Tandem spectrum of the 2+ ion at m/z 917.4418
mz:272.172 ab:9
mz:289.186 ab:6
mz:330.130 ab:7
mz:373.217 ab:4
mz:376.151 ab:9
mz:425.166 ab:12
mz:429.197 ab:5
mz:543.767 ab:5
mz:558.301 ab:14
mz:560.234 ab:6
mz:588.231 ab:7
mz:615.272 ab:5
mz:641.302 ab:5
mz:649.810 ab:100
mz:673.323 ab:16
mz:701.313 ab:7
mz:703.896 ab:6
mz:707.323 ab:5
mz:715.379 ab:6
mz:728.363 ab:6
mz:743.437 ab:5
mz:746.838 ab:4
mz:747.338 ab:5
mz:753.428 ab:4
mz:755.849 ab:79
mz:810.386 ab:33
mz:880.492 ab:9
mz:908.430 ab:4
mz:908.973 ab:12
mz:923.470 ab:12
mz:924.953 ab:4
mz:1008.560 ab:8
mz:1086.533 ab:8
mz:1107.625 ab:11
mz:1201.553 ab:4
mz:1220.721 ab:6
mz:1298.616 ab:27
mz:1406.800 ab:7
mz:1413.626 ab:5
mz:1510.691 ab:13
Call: [Gln->pyro-Glu]-QVIPDPDYIHDANTPR
Estimated confidence: confident, 99%
Modifications: cyclisation to pyroglutamate on the N-terminus; Molecular formula: C81H120N22O27; Error: -0.2 ppm; Matched intensity: 77%; Protein match: Ribosomal protein uS12 methylthiotransferase RimO (rimO, Q1DC90); Protein positions: 126-141; Protein's organism: Myxococcus xanthus
Fragment ions: y11++ 649.810; y13++ 755.849; y7+ 810.386; y11+ 1298.616; y6+ 673.323; y5+ 558.301; y13+ 1510.691; y8+ 923.470; internal PDPD 425.166; y2+ 272.172; internal PDY 376.151; y9+ 1086.533; internal PDPDYI 701.313; internal PDPDY 588.231; y12++ 707.323; y12+ 1413.626; y9++ 543.767; y13-NH3++ 747.338; y11-NH3++ 641.302; parent-H2O++ 908.430; y10+ 1201.553; y3+ 373.217; y13-H2O++ 746.838
Another precursor seems to contribute: EAEVWLVQHAGQVVAAK/2 at m/z 917.99, with y3+ 289.186; b3+ 330.130; b4+ 429.197; b6+ 728.363; y8+ 743.437; y10+ 1008.560; y11+ 1107.625

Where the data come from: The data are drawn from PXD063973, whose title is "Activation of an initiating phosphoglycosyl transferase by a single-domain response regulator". The analysed material came from Myxococcus xanthus DK 1622. Experimental condition: strain: DK1622 background; material: cells. Peptides were produced with trypsin as the protease. The measurements used Orbitrap Exploris 480 as the mass spectrometer and HCD for fragmentation.